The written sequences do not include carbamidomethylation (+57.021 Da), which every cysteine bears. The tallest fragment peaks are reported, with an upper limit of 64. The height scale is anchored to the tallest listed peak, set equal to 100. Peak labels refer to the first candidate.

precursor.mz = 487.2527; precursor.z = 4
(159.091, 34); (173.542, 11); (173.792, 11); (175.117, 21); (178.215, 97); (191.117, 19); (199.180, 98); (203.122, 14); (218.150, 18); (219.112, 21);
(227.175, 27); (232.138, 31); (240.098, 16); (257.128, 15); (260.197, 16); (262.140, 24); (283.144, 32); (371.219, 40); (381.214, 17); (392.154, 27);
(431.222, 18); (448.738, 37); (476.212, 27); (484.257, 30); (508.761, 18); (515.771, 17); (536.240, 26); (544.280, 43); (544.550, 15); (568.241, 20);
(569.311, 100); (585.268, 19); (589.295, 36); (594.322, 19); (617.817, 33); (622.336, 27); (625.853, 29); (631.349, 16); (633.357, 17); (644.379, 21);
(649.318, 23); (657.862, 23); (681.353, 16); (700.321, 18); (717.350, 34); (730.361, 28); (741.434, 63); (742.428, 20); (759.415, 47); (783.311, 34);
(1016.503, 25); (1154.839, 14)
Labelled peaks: y1 = 175.12 | y4 = 631.35 | y5 = 759.42 | y6^2 = 448.74 | y7^2 = 484.26 | y9^2 = 569.31 | y10^2 = 625.85 | b4 = 568.24 | b11-18^2 = 649.32 | a2 = 283.14
Putative peptide: FYEQQLGLAHQVK[GG]DR
Conf.: 0.99
Other contenders: none found
Chemical formula: C86H132N26O26
Share of listed intensity explained: 24%
Backbone bonds with an ion: 8 of 14
From protein: Tetratricopeptide repeat protein 28 (TTC28, Q96AY4)
Measured neutral mass: 1944.982 Da
Order not fixed by the main ion series: F1-Q4, G7-L8, V12-D14

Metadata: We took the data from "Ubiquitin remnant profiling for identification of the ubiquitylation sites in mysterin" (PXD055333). The sample under study is from Homo sapiens. The sample: strain: HEK293T; material: cells; genotype: mysterin RING finger mutant (H4014N) overexpression; extract: K-ε-GG ubiquitin remnant peptide enrichment. Cleaved with trypsin. MS instrument: Orbitrap Fusion Lumos | fragmentation: HCD.